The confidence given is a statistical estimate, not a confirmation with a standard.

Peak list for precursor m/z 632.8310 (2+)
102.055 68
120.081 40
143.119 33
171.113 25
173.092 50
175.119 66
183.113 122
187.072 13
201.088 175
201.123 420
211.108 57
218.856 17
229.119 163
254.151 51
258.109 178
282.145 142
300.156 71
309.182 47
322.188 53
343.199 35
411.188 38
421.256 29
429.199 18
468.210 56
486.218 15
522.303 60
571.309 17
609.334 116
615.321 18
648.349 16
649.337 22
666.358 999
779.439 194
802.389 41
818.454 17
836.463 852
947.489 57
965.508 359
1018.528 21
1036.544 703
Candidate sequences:
1. EVAEGIGSTVFR	99%
Modified residues: none | Molecular formula: C55H89N15O19 | Calculated mass: 1263.6459 Da | Error: +1.2 ppm | Explained intensity: 94% | Bond coverage: 10 of 11 | Protein match: BTB/POZ domain-containing protein 10 (BTBD10, Q9BSF8) | Organism: Homo sapiens | Measured neutral mass: 1263.647 Da | Residues whose order the peaks leave open: E1-V2
Ion assignments:
mz,ion
666.358,y6
836.463,y8
1036.544,y10
201.123,a2
965.508,y9
779.439,y7
258.109,int. AEG
201.088,int. AE
229.119,b2
282.145,b3-H2O
609.334,y5
300.156,b3
102.055,a1
175.119,y1
522.303,y4
211.108,b2-H2O
947.489,y9-H2O
468.210,b5-H2O
322.188,y2
173.092,int. AE-CO
120.081,imm. F
411.188,b4-H2O
143.119,int. VA-CO
421.256,y3
171.113,int. VA
649.337,y6-NH3
1018.528,y10-H2O
429.199,b4
818.454,y8-H2O
648.349,y6-H2O
486.218,b5
187.072,int. EG

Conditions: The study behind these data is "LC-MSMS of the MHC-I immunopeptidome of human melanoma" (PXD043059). The sample analysed here came from Homo sapiens. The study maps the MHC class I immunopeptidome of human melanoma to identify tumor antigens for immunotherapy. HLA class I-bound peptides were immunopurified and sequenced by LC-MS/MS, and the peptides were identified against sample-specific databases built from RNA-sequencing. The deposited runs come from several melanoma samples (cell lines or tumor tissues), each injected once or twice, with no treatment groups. Recorded for this sample: extract: MHC class I immunoprecipitated peptides. The peptides were analyzed without enzymatic digestion. Acquired on orbitrap.